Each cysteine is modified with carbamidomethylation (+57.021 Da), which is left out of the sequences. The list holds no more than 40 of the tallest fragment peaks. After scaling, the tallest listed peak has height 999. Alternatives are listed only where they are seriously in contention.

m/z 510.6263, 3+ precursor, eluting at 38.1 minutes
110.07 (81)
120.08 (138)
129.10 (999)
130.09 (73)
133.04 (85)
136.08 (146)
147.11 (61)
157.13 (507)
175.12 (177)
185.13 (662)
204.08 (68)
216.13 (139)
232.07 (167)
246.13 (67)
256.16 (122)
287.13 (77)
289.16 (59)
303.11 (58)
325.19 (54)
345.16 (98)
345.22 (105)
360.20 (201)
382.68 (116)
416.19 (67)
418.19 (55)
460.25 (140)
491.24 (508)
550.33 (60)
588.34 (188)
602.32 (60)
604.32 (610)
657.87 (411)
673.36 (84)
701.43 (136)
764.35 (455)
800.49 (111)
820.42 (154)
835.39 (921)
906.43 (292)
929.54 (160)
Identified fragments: {"y_1": 175.12, "b_2": 216.13, "y_3": 345.22, "y_4": 460.25, "y_10++": 550.33, "y_5": 588.34, "y_13++": 657.87, "y_6": 701.43, "y_7": 800.49, "y_8": 929.54}
Proposed sequence: SKGGTAVEVIKDAVR (99%)
Modifications: none; Elemental formula: C65H116N20O22; Mass error: -0.2 ppm; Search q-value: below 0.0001; Protein match: NADP-dependent oxidoreductase domain-containing protein (A0A7M6W5M5); Protein positions: 52-66; Species: Nasonia vitripennis; Measured neutral mass: 1528.857 Da; Residues whose order the peaks leave open: S1-K2, G3-T5, A6-V7, A13-V14

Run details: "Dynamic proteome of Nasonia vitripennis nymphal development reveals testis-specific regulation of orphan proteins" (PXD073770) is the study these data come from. The analysed material came from Nasonia vitripennis. The proteins were cleaved with trypsin. What were the spectra measured on? Q Exactive HF.